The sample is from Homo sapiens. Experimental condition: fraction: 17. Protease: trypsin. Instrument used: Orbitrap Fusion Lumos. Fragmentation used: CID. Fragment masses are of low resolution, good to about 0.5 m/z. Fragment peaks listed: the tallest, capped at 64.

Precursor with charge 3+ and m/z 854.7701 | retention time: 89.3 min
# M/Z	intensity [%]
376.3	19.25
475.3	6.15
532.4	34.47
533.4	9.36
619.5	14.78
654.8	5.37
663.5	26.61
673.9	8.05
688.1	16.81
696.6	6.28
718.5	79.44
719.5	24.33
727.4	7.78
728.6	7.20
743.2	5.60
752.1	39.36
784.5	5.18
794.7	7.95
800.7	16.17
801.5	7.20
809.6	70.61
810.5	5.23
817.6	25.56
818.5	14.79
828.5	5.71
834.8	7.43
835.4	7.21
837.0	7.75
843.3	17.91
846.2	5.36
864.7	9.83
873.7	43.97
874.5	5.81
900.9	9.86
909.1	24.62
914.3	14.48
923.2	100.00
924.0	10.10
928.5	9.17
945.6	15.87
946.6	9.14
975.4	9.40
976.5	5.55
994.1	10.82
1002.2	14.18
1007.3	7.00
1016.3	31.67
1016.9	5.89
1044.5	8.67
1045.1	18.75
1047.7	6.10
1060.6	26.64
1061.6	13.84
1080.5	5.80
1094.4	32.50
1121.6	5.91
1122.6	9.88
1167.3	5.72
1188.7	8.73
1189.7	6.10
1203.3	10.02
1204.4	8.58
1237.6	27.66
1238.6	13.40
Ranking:
#1 [TMT6plex]-TC[Carbamidomethyl]VHTFFDHQDQVWGVK[TMT6plex] [99%]
Formula: C111[13C]8H174N28[15N]2O31S
Calculated monoisotopic mass: 2561.2891 Da
Matched intensity: 72%
Backbone bonds with an ion: 13 of 16
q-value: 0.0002
Protein match: Superkiller complex protein 8 (SKIC8, Q9GZS3)
Location: 265-281
Stretches of unproven order: T1-H4
Peak labels: y1+ at 376.3 | y2+ at 475.3 | y3+ at 532.4 | y3+ 13C at 533.4 | b8++ at 619.5 | y9++ at 663.5 | b9++ at 688.1 | y4+ at 718.5 | y4+ 13C at 719.5 | b4+ at 727.4 | b10++ at 752.1 | y11++ at 794.7 | b11++ at 809.6 | y5+ at 817.6 | y5+ 13C at 818.5 | b5+ at 828.5 | b12++ at 873.7 | b13++ at 923.2 | y6+ at 945.6 | y6+ 13C at 946.6 | b6+ at 975.4 | b6+ 13C at 976.5 | b14++ at 1016.3 | b15++ at 1044.5 | y7+ at 1060.6 | y7+ 13C at 1061.6 | b16++ at 1094.4 | b7+ at 1122.6 | y8+ at 1188.7 | y8+ 13C at 1189.7 | b8+ at 1237.6 | b8+ 13C at 1238.6